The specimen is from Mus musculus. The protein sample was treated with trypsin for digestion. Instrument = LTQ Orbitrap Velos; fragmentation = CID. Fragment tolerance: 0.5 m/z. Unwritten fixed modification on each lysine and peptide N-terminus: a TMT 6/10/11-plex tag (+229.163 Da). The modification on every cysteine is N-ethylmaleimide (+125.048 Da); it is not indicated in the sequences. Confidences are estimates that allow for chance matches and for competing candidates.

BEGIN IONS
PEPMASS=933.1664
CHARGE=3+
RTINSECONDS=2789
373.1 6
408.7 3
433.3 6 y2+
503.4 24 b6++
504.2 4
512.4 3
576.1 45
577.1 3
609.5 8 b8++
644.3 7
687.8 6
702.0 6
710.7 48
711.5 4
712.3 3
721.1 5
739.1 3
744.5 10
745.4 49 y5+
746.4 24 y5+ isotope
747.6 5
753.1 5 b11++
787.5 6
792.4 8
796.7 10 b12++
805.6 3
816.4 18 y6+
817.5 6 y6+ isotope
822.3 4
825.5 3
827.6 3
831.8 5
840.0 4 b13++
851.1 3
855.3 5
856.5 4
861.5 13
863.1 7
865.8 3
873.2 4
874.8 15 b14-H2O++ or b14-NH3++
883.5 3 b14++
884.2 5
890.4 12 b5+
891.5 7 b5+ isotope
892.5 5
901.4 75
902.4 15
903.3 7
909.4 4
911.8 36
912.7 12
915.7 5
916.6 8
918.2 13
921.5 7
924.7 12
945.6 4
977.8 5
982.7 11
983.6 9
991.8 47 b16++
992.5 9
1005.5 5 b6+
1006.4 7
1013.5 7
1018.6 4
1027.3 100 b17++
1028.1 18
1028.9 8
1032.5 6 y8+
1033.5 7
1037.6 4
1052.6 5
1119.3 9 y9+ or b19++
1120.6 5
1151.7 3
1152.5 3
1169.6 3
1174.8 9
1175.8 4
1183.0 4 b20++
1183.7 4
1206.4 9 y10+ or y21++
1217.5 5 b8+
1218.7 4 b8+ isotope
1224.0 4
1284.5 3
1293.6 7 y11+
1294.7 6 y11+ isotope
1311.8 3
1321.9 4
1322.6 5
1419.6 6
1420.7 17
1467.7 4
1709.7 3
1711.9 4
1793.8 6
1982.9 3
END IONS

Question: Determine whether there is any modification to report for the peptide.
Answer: Modifications to report: none.

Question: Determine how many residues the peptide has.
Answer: It contains 22 residues.

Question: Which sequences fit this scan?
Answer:
1) RQNYVDLVSSLSSSSEAPSQGK (secure, 99%)